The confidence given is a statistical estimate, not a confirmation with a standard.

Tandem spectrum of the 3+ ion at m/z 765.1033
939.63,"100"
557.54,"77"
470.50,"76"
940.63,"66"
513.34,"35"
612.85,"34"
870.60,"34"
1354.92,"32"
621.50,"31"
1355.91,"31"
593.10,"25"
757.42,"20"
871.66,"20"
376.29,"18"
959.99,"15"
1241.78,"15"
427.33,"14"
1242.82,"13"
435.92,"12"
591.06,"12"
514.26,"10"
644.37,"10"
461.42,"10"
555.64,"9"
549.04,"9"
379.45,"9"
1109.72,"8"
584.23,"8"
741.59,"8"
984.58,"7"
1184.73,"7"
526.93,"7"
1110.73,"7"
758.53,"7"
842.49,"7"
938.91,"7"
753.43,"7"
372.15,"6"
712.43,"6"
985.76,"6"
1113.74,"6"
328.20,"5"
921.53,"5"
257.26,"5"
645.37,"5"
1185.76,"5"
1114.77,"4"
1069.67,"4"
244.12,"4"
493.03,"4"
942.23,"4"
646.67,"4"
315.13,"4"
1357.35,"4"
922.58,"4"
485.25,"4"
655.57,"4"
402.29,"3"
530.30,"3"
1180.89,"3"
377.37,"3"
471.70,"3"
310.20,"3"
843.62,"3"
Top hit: [TMT6plex]-TAQNLLNEAGLPTEVHK[TMT6plex] [almost certain]
PTMs: a TMT 6/10/11-plex tag on the N-terminus and a TMT 6/10/11-plex tag on K17; Elemental formula: C95[13C]8H171N25[15N]2O31; Precursor mass error: +1.6 ppm; Bond coverage: 14 of 16; Protein: C2 domain-containing protein (PAPYR_5047, A0ABQ8UQL4); Residues: 388-404; Protein's organism: Paratrimastix pyriformis; Neutral mass: 2292.288 Da; Stretches of unproven order: T1-A2, E14-V15
Interpreted peaks:
y2++	257.26
y1	376.29
y1 iso1	377.37
b5++	379.45
b2	402.29
b6++	435.92
y6++	470.50
y2	513.34
y2 iso1	514.26
y7++	526.93
b3	530.30
y8++	555.64
b8++	557.54
y9++	591.06
b9++	593.10
b10++	621.50
b4	644.37
b4 iso1	645.37
y10++	655.57
y11++	712.43
y4	741.59
b5	757.42
b5 iso1	758.53
y5	842.49
y5 iso1	843.62
b6	870.60
b6 iso1	871.66
y6-H2O	921.53
y6	939.63
y6 iso1	940.63
b16++	959.99
b7	984.58
b7 iso1	985.76
y8	1109.72
y8 iso1	1110.73
b8	1113.74
b8 iso1	1114.77
y9	1180.89
b9	1184.73
b9 iso1	1185.76
b10	1241.78
b10 iso1	1242.82
b11	1354.92
b11 iso1	1355.91

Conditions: Sample species: Paratrimastix pyriformis. The sample: material: cells; tmt channels: differential centrifugation subcellular fractions (LOPIT). Proteins were proteolysed with trypsin. Instrument: Orbitrap Fusion; fragmentation: CID. Low-resolution MS/MS; allow 0.5 m/z on fragment masses.